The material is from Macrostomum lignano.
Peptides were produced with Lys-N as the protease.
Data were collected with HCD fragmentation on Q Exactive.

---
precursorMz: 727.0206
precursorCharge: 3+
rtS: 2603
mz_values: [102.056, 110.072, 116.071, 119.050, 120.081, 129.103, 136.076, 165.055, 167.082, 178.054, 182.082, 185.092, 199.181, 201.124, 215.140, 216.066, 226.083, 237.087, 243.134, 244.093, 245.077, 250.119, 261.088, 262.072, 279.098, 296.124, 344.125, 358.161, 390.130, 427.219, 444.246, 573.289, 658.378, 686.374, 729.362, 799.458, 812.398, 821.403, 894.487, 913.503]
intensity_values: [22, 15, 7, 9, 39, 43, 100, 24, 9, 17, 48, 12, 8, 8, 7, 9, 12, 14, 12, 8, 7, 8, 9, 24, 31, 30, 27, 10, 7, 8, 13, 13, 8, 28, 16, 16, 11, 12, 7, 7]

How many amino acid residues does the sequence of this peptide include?
It has 19 residues.

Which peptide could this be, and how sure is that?
KSLDEILNADKDDPSLENY, high

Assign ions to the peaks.
imm(E) 102.056, imm(Y) 136.076, internal PS-H2O 167.082, y1 182.082, internal PS 185.092, internal SL 201.124, internal EI-CO 215.140, internal EN-H2O 226.083, internal EI 243.134, internal EN 244.093, internal DE 245.077, y2-NH3 279.098, y2 296.124, internal LDE 358.161, b4-NH3 427.219, b4 444.246, b5 573.289, a6 658.378, b6 686.374, b13^2 729.362, b7 799.458, b15-H2O^2 812.398, b15^2 821.403, b8 913.503

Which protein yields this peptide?
Transmembrane protein (A0A1I8JL64), residues 23 to 41 (other genes whose proteins hold it: 4).

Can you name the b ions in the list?
b4, b5, b6, b7, b8, b13 and b15.